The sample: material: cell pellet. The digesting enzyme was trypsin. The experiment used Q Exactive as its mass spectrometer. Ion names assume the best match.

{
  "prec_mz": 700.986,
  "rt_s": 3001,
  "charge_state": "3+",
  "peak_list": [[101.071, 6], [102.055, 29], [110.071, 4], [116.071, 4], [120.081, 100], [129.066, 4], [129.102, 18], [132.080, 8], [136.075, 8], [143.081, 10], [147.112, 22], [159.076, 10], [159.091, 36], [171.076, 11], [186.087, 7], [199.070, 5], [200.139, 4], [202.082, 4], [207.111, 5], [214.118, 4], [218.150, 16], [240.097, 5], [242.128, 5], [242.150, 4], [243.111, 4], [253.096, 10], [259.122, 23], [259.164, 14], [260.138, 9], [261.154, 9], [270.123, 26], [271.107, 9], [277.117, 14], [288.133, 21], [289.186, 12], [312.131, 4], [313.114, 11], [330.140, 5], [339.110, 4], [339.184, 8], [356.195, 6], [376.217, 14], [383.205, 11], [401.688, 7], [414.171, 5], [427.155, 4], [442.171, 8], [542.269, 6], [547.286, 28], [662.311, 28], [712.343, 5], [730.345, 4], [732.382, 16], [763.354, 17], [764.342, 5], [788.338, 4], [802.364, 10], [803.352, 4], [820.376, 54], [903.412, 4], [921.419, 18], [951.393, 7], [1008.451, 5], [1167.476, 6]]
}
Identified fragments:
147.112,y_1 +K
218.150,y_2 +A
289.186,y_3 +A
376.217,y_4 +S
547.286,y_6 +GN
662.311,y_7 +D
763.354,y_8 +T
820.376,y_9 +G
921.419,y_10 +T
1008.451,y_11 +S
288.133,b_2 +WT
730.345,b_7
129.102,y_1-18
200.139,y_2-18
802.364,y_9-18
803.352,y_9-17
401.688,y_9-18^2
903.412,y_10-18
270.123,b_2-18
383.205,b_3-18
712.343,b_7-18
260.138,a_2
143.081,int. AA
159.076,int. TG
186.087,int. QG
202.082,int. NS
242.150,int. IQ
277.117,int. FE
330.140,int. QGGS
101.071,Imm-Q
102.055,Imm-E
120.081,Imm-F
159.091,Imm-W
Top hit: WTIQGGSFESSTGTDGNSAAK (high, 99%)
Share of listed intensity explained: 71%
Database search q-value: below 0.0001
Source protein: BIG2 domain-containing protein (HMPREF9195_01118, A0AA87TEW6)
Location: 179-199
Measured neutral mass: 2099.936 Da
Stretches of unproven order: W1-T2, I3-S7, F8-S10, G16-N17